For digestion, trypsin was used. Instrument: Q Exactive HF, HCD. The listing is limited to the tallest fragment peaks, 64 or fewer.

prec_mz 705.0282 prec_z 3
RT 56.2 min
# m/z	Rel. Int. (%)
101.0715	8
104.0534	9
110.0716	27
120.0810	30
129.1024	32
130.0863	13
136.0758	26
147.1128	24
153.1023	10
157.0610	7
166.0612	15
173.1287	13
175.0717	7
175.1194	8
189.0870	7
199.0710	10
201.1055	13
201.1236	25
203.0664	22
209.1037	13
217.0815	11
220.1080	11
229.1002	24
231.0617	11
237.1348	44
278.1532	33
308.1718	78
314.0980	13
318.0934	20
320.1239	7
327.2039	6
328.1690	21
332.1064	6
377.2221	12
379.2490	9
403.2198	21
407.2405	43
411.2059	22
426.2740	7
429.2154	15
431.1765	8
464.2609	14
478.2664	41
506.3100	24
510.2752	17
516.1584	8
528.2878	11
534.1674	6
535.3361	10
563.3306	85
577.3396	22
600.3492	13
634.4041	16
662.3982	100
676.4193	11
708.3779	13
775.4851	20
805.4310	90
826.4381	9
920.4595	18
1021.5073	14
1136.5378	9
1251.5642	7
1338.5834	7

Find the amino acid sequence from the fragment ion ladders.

With m/z 705.0282 and charge 3+, the precursor has a neutral mass of 2112.063 Da.

y ladder as read from the C-terminus, with water plus a proton (19.018) as the base:
y1 147.1128: +128.0950 = K
y2 278.1532: +131.0404 = M
y3 377.2221: +99.0689 = V
y4 478.2664: +101.0443 = T
y5 577.3396: +99.0732 = V
y6 708.3779: +131.0383 = M
y7 805.4310: +97.0531 = P
y8 920.4595: +115.0285 = D
y9 1021.5073: +101.0478 = T
y10 1136.5378: +115.0305 = D
y11 1251.5642: +115.0264 = D
y12 1338.5834: +87.0192 = S
Interval from the last y ion to the full peptide (MH+): 774.49 = a stretch that the mass alone does not identify

b-ion ladder, read starting at the N-terminus, from a single proton (1.007):
b2 237.1348: +236.1275 = a gap (could be H + V, in either order)
b3 308.1718: +71.0370 = A
b4 407.2405: +99.0687 = V
b5 506.3100: +99.0695 = V
b6 563.3306: +57.0206 = G
b7 662.3982: +99.0676 = V
b8 775.4851: +113.0869 = L/I

Partial sequence: (236.1275 Da)AVVGVLSDDTDPMVTVMK. Read L as L or I.

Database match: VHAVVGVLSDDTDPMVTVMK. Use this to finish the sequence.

Gap 236.1275 -> VH (236.127)
The whole peptide comes to 2112.060 Da, against 2112.063 measured.

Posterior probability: 0.99
Assignments:
147.1128  y1
278.1532  y2
377.2221  y3
478.2664  y4
577.3396  y5
708.3779  y6
805.4310  y7
403.2198  y7^2+
920.4595  y8
1021.5073  y9
1136.5378  y10
1251.5642  y11
1338.5834  y12
237.1348  b2
308.1718  b3
407.2405  b4
506.3100  b5
563.3306  b6
662.3982  b7
775.4851  b8
129.1024  y1-18
130.0863  y1-17
535.3361  a6
634.4041  a7
173.1287  internal-LS-28
175.0717  internal-SD-28
189.0870  internal-DT-28
199.0710  internal-DT-18
201.1055  internal-PM-28
201.1236  internal-LS
203.0664  internal-SD
209.1037  internal-HA
217.0815  internal-DT
229.1002  internal-PM
231.0617  internal-DD
314.0980  internal-DDT-18
318.0934  internal-SDD
327.2039  internal-AVVG
328.1690  internal-PMV
332.1064  internal-DDT
429.2154  internal-PMVT
431.1765  internal-LSDD
528.2878  internal-PMVTV
104.0534  imm. M
110.0716  imm. H